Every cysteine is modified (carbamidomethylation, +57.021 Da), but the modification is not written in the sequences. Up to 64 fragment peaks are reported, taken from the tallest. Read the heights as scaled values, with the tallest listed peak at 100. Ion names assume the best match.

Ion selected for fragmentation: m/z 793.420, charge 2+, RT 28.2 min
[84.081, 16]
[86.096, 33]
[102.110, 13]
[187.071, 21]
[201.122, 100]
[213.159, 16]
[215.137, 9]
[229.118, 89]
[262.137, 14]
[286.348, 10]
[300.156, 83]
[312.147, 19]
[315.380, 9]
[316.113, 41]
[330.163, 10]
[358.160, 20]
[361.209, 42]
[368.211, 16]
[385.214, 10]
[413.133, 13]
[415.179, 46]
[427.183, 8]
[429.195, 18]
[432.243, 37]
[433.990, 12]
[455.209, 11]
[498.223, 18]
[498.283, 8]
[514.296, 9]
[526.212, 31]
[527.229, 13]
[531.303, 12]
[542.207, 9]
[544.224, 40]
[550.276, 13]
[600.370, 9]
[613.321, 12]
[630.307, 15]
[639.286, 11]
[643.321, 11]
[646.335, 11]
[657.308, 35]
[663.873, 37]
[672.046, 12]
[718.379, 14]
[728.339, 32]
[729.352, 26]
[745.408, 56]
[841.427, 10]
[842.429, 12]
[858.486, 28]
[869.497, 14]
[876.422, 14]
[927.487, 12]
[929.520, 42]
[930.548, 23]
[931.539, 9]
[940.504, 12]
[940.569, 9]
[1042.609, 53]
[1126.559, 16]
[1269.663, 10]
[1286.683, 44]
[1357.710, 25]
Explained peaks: 262.137 -> y2; 361.209 -> y3; 432.243 -> y4; 531.303 -> y5; 646.335 -> y6; 745.408 -> y7; 858.486 -> y8; 929.520 -> y9; 1042.609 -> y10; 1286.683 -> y12; 1357.710 -> y13; 229.118 -> b2; 300.156 -> b3; 415.179 -> b4; 544.224 -> b5; 657.308 -> b6; 728.339 -> b7; 841.427 -> b8; 940.504 -> b9; 514.296 -> y5-17; 1269.663 -> y12-17; 526.212 -> b5-18; 639.286 -> b6-18; 201.122 -> a2; 187.071 -> internal AD; 213.159 -> internal LV; 316.113 -> internal ADE; 358.160 -> internal DEL; 429.195 -> internal LADE; 84.081 -> immonium K-17; 86.096 -> immonium L/I
Top candidate: DLADELALVDVAVDK
Match confidence: 99%
Calculated mass: 1584.8247 Da
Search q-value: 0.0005
Protein match: L-lactate dehydrogenase (LDHC, A0A5F5PIH4)
Species: Equus caballus
Observed mass: 1584.825 Da

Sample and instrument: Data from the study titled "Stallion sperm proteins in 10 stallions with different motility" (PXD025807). Organism: Equus caballus. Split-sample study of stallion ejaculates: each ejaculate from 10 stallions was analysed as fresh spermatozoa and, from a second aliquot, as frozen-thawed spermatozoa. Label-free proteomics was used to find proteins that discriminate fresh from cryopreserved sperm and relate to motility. Conditions of this sample: material: spermatozoa; method: reversed-phase UHPLC, positive ESI, Q-TOF, auto MS/MS, label-free. Proteolysis: trypsin. Note that fragmentation was by CID.